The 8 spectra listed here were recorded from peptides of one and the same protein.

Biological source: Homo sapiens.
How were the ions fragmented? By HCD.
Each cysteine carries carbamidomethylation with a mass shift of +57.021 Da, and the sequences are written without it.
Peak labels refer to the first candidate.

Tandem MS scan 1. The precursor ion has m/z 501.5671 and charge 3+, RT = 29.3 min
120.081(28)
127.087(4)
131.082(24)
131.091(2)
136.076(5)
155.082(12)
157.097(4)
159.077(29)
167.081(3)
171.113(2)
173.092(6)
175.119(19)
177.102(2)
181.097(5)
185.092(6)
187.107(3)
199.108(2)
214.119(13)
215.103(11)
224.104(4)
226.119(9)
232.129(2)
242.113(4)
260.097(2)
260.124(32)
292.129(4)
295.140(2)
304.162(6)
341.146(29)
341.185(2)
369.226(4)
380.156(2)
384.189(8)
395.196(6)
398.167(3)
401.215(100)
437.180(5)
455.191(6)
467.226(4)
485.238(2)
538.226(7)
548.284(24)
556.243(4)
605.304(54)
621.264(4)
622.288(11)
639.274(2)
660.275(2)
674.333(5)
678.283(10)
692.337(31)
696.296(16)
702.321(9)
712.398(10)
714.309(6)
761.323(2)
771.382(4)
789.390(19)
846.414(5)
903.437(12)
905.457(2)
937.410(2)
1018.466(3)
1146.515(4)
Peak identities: [(175.119, "y1"), (304.162, "y2"), (401.215, "y3"), (548.284, "y4"), (605.304, "y5"), (692.337, "y6"), (789.390, "y7"), (395.196, "y7²⁺"), (846.414, "y8"), (903.437, "y9"), (1018.466, "y10"), (1146.515, "y12"), (622.288, "y13²⁺"), (159.077, "b2"), (260.124, "b3"), (485.238, "b6"), (714.309, "b9"), (384.189, "y3-NH3"), (674.333, "y6-H2O"), (771.382, "y7-H2O"), (242.113, "b3-H2O"), (467.226, "b6-H2O"), (639.274, "b8-H2O"), (696.296, "b9-H2O"), (937.410, "b12-H2O"), (131.082, "a2"), (232.129, "a3"), (127.087, "int PG-CO"), (155.082, "int PG"), (157.097, "int PS-CO"), (167.081, "int PS-H2O"), (171.113, "int TP-CO"), (173.092, "int AT"), (181.097, "int TP-H2O"), (185.092, "int PS"), (199.108, "int TP"), (226.119, "int PGA"), (292.129, "int SGF"), (341.146, "int PGAD"), (398.167, "int PGADG"), (455.191, "int PGADGG"), (120.081, "Imm-F")]
Possible identities: {"SATPGADGGPSGFPER": "firm, 99%"}

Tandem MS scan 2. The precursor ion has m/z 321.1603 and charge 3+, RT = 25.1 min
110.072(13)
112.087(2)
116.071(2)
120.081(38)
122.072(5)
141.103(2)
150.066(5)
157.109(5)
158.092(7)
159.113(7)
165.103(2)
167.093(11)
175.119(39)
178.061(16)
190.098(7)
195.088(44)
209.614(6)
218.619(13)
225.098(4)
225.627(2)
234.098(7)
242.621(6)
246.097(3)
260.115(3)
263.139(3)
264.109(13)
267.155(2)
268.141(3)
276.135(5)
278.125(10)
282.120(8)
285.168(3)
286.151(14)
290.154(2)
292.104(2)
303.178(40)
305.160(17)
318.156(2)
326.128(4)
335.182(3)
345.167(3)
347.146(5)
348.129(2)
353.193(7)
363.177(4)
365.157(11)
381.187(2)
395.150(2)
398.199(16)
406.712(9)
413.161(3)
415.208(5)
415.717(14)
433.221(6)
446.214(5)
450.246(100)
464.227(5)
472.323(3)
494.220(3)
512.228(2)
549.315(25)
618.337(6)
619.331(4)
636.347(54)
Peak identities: [(175.119, "y1"), (303.178, "y2"), (450.246, "y3"), (225.627, "y3²⁺"), (549.315, "y4"), (636.347, "y5"), (415.717, "y7²⁺"), (326.128, "b3"), (413.161, "b4"), (512.228, "b5"), (157.109, "y1-H2O"), (158.092, "y1-NH3"), (285.168, "y2-H2O"), (286.151, "y2-NH3"), (433.221, "y3-NH3"), (618.337, "y5-H2O"), (406.712, "y7-H2O²⁺"), (395.150, "b4-H2O"), (494.220, "b5-H2O"), (167.093, "int GH-CO"), (195.088, "int GH"), (225.098, "int HS"), (264.109, "int GHS-H2O"), (276.135, "int FQ"), (282.120, "int GHS"), (381.187, "int GHSV"), (110.072, "Imm-H"), (112.087, "Imm-R-NH3"), (120.081, "Imm-F")]
Possible identities: {"MGHSVFQR": "firm, 99%"}

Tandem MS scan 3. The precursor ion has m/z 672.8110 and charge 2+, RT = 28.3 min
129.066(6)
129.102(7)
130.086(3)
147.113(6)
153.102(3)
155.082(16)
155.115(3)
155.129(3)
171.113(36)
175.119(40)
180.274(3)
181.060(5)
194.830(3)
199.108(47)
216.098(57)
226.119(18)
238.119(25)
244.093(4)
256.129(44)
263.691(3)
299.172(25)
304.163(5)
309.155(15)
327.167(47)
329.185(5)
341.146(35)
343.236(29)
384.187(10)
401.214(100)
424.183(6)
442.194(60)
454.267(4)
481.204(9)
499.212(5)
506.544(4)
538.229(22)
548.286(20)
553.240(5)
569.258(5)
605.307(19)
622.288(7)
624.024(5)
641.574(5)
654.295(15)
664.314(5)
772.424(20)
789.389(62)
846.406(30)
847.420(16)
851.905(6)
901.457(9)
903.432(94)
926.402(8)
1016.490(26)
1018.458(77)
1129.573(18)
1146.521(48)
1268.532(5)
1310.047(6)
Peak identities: [(175.119, "y1"), (304.163, "y2"), (401.214, "y3"), (548.286, "y4"), (605.307, "y5"), (789.389, "y7"), (846.406, "y8"), (903.432, "y9"), (1018.458, "y10"), (1146.521, "y12"), (622.288, "y13²⁺"), (199.108, "b2"), (256.129, "b3"), (327.167, "b4"), (442.194, "b5"), (499.212, "b6"), (384.187, "y3-NH3"), (238.119, "b3-H2O"), (309.155, "b4-H2O"), (424.183, "b5-H2O"), (481.204, "b6-H2O"), (538.229, "b7-H2O"), (926.402, "b11-H2O"), (171.113, "a2"), (299.172, "a4"), (129.066, "int GA"), (155.082, "int PG"), (226.119, "int PGA"), (244.093, "int GAD"), (341.146, "int PGAD")]
Possible identities: {"TPGADGGPSGFPER": "firm, 99%"}

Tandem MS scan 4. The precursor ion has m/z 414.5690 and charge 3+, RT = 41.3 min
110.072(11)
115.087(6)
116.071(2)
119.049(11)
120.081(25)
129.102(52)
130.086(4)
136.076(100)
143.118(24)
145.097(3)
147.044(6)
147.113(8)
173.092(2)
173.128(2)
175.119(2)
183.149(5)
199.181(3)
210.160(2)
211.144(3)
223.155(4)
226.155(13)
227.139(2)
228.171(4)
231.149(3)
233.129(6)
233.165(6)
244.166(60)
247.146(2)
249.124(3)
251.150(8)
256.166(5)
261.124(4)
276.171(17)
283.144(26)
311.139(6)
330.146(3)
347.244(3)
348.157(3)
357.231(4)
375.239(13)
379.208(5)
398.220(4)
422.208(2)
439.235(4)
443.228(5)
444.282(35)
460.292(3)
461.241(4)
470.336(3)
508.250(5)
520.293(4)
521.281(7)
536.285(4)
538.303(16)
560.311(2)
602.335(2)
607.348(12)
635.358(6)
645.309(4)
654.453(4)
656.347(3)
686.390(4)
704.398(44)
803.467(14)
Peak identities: [(147.113, "y1"), (244.166, "y2"), (444.282, "y4"), (607.348, "y5"), (704.398, "y6"), (803.467, "y7"), (311.139, "b2"), (439.235, "b3"), (538.303, "b4"), (635.358, "b5"), (443.228, "b7²⁺"), (129.102, "y1-H2O"), (130.086, "y1-NH3"), (226.155, "y2-H2O"), (227.139, "y2-NH3"), (686.390, "y6-H2O"), (422.208, "b3-NH3"), (520.293, "b4-H2O"), (521.281, "b4-NH3"), (283.144, "a2"), (183.149, "int LP-CO"), (211.144, "int LP"), (228.171, "int KV"), (233.129, "int PY-CO"), (261.124, "int PY"), (276.171, "int FK"), (330.146, "int PYS-H2O"), (348.157, "int PYS"), (375.239, "int FKV"), (461.241, "int PYSL"), (120.081, "Imm-F"), (136.076, "Imm-Y")]
Possible identities: {"YFKVPYSLPK": "firm, 99%"}

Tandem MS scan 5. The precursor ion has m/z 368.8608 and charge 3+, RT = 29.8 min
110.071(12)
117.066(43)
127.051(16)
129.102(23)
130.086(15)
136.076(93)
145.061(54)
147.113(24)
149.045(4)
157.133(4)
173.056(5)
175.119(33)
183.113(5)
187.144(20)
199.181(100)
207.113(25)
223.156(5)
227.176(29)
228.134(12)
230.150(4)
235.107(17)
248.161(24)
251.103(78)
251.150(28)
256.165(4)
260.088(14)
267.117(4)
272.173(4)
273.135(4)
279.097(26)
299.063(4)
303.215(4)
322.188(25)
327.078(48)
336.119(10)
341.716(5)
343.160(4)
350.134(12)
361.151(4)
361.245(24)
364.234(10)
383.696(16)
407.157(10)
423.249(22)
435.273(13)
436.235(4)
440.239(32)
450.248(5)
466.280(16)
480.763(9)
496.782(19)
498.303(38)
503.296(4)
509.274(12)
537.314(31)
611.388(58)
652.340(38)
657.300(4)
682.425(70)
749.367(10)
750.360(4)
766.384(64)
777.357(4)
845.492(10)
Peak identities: [(147.113, "y1"), (248.161, "y2"), (361.245, "y3"), (498.303, "y4"), (611.388, "y5"), (682.425, "y6"), (341.716, "y6²⁺"), (845.492, "y7"), (423.249, "y7²⁺"), (480.763, "y8²⁺"), (509.274, "y9²⁺"), (145.061, "b2"), (260.088, "b3"), (129.102, "y1-H2O"), (130.086, "y1-NH3"), (230.150, "y2-H2O"), (127.051, "b2-H2O"), (117.066, "a2"), (322.188, "int ALH"), (336.119, "int GDY"), (350.134, "int DYA"), (364.234, "int LHI"), (407.157, "int GDYA"), (435.273, "int ALHI"), (110.071, "Imm-H"), (136.076, "Imm-Y")]
Possible identities: {"SGDYALHITK": "firm, 99%"}

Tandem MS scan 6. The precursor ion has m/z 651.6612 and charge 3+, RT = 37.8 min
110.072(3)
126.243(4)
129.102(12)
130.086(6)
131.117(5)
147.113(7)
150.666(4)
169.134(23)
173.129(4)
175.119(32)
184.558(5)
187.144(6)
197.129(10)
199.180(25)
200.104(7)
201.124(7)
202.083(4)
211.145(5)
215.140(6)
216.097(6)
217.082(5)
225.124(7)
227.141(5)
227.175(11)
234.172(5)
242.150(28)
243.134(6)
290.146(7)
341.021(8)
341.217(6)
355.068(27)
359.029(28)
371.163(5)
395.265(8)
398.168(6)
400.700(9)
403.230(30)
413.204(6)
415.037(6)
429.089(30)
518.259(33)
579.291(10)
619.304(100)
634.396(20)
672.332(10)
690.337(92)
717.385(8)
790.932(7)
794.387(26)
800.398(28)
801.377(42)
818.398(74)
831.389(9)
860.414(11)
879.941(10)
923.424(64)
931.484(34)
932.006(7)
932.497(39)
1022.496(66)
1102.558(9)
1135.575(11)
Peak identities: [(175.119, "y1"), (290.146, "y2"), (403.230, "y3"), (518.259, "y4"), (619.304, "y5"), (690.337, "y6"), (818.398, "y7"), (931.484, "y8"), (579.291, "b6"), (794.387, "b8"), (923.424, "b9"), (1022.496, "b10"), (1135.575, "b11"), (672.332, "y6-H2O"), (800.398, "y7-H2O"), (801.377, "y7-NH3"), (400.700, "y7-H2O²⁺"), (169.134, "int PV-CO"), (197.129, "int PV"), (200.104, "int QA"), (216.097, "int SQ"), (217.082, "int TD"), (242.150, "int LQ"), (341.217, "int VLQ"), (110.072, "Imm-H")]
Possible identities: {"ASSHPVSQEVLQATDIDR": "firm, 99%"}

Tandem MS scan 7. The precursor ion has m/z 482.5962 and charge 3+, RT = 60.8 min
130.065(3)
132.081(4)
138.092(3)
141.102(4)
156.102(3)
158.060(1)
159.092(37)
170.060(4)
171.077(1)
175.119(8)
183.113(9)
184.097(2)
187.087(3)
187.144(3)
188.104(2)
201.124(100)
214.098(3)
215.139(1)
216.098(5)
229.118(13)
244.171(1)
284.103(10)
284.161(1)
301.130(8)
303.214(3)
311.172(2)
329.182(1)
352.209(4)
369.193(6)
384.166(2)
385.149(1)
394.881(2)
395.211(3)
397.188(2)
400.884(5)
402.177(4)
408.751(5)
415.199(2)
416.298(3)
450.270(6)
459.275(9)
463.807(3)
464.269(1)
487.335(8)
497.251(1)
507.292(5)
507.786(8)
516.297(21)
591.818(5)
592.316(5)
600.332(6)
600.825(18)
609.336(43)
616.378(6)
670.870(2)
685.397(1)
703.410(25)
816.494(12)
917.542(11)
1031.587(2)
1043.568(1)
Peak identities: [(175.119, "y1"), (303.214, "y2"), (416.298, "y3"), (487.335, "y4"), (244.171, "y4²⁺"), (616.378, "y5"), (703.410, "y6"), (352.209, "y6²⁺"), (816.494, "y7"), (408.751, "y7²⁺"), (917.542, "y8"), (459.275, "y8²⁺"), (1031.587, "y9"), (516.297, "y9²⁺"), (609.336, "y10²⁺"), (229.118, "b2"), (415.199, "b3"), (685.397, "y6-H2O"), (450.270, "y8-H2O²⁺"), (507.292, "y9-H2O²⁺"), (507.786, "y9-NH3²⁺"), (600.332, "y10-H2O²⁺"), (600.825, "y10-NH3²⁺"), (397.188, "b3-H2O"), (201.124, "a2"), (187.144, "int TL-CO"), (188.104, "int NT-CO"), (215.139, "int TL"), (216.098, "int NT"), (301.130, "int WN"), (311.172, "int NTL-H2O"), (329.182, "int NTL"), (384.166, "int WNT-H2O"), (402.177, "int WNT"), (159.092, "Imm-W")]
Possible identities: {"DLWNTLSEALKR": "firm, 99%"}

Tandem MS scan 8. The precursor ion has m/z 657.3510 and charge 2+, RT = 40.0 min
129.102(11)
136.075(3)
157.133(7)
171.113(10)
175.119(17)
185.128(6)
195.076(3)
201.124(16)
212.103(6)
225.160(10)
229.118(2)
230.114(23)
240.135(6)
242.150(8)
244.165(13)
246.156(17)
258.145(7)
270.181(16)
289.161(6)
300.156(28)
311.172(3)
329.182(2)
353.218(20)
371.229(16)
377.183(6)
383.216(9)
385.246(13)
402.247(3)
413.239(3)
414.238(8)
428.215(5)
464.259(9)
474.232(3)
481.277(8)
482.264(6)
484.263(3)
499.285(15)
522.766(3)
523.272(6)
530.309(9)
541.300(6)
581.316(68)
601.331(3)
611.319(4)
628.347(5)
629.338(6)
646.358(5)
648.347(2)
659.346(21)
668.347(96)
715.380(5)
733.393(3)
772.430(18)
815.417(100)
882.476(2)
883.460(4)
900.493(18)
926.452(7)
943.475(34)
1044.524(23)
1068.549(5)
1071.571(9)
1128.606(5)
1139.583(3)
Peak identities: [(175.119, "y1"), (246.156, "y2"), (383.216, "y3"), (484.263, "y4"), (581.316, "y5"), (668.347, "y6"), (815.417, "y7"), (943.475, "y8"), (1044.524, "y9"), (522.766, "y9²⁺"), (171.113, "b2"), (270.181, "b3"), (371.229, "b4"), (499.285, "b5"), (646.358, "b6"), (733.393, "b7"), (1068.549, "b10"), (1139.583, "b11"), (926.452, "y8-NH3"), (353.218, "b4-H2O"), (481.277, "b5-H2O"), (482.264, "b5-NH3"), (628.347, "b6-H2O"), (715.380, "b7-H2O"), (648.347, "parent-H2O²⁺"), (201.124, "int VT"), (212.103, "int TQ-H2O"), (230.114, "int TQ"), (240.135, "int GVT-H2O"), (258.145, "int GVT"), (311.172, "int VTQ-H2O"), (329.182, "int VTQ"), (377.183, "int TQF")]
Possible identities: {"LGVTQFSPTHAR": "firm, 99%"}

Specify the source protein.
Thyrotropin-releasing hormone-degrading ectoenzyme (TRHDE, Q9UKU6).

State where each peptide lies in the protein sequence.
SATPGADGGPSGFPER (116-131), TPGADGGPSGFPER (118-131), LGVTQFSPTHAR (307-318), SGDYALHITK (410-419), YFKVPYSLPK (428-437), ASSHPVSQEVLQATDIDR (548-565), MGHSVFQR (586-593), DLWNTLSEALKR (611-622).

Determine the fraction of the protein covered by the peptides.
86 of 1069 residues; coverage 8%.